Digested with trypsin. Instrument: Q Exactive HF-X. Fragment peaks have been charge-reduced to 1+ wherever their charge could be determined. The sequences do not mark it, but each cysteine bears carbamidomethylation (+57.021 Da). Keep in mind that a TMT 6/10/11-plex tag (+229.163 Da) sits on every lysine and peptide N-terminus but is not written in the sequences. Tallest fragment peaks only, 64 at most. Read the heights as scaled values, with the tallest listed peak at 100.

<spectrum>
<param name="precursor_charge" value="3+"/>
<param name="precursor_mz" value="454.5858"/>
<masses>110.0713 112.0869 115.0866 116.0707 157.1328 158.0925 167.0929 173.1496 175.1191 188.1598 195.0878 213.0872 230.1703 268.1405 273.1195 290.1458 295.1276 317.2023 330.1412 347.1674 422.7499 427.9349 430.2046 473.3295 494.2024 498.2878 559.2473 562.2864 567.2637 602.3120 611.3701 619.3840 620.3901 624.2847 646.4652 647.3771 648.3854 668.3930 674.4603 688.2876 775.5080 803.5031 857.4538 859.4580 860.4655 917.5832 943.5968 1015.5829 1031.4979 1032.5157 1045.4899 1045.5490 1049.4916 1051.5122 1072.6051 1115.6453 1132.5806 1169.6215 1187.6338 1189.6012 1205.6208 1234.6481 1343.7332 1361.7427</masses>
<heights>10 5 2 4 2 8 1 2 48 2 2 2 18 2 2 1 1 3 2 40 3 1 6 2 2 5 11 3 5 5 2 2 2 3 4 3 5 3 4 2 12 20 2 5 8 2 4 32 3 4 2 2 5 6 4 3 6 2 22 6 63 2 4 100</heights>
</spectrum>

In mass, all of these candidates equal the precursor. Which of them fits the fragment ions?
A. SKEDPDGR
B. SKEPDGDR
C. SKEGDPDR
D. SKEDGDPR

SKEPDGDR, listed as B. Looking at matched b and y ions, we get 10 for A, 12 for B, 10 for C and 8 for D.

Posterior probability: 99%
Annotated peaks: 175.1191 y1, 290.1458 y2, 347.1674 y3, 559.2473 y5, 688.2876 y6, 1045.5490 y7, 317.2023 b1, 674.4603 b2, 803.5031 b3, 1015.5829 b5, 1072.6051 b6, 1187.6338 b7, 158.0925 y1-NH3, 273.1195 y2-NH3, 330.1412 y3-NH3, 1169.6215 b7-H2O, 646.4652 a2, 775.5080 a3, 1361.7427 precursor, 213.0872 int. PD, 112.0869 imm R-NH3, 230.1703 intact tag